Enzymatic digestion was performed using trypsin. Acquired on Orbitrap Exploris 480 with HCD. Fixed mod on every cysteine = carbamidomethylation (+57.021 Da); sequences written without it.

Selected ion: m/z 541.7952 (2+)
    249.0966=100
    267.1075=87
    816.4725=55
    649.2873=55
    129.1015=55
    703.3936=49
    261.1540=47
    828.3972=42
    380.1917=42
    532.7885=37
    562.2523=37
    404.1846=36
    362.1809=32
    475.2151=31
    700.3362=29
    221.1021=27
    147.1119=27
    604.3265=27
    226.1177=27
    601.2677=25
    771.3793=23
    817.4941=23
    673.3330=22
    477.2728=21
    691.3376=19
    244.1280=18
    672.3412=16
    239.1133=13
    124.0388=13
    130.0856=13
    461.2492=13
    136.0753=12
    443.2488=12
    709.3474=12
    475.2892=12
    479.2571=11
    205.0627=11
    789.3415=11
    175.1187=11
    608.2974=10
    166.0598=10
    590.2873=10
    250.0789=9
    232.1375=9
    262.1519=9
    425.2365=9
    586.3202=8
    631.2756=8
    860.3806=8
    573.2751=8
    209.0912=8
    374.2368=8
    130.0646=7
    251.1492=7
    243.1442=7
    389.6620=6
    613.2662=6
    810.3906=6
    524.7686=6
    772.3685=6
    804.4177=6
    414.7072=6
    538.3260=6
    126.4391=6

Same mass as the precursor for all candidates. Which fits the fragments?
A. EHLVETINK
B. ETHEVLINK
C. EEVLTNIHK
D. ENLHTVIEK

Candidate A: EHLVETINK. For the b and y ions, the match counts are 13 for A, 5 for B, 2 for C and 2 for D.

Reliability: 0.99
Matched peaks: {"y1": 147.1119, "y2": 261.1540, "y3": 374.2368, "y4": 475.2892, "y5": 604.3265, "y6": 703.3936, "y7": 816.4725, "y8^2+": 477.2728, "b2": 267.1075, "b3": 380.1917, "b4": 479.2571, "b5": 608.2974, "b6": 709.3474, "y1-H2O": 129.1015, "y1-NH3": 130.0856, "y2-H2O": 243.1442, "y2-NH3": 244.1280, "y5-H2O": 586.3202, "b2-H2O": 249.0966, "b3-H2O": 362.1809, "b4-H2O": 461.2492, "b5-H2O": 590.2873, "b6-H2O": 691.3376, "b7-H2O": 804.4177, "a2": 239.1133, "parent-H2O^2+": 532.7885, "int. HL": 251.1492, "int. LVET": 443.2488}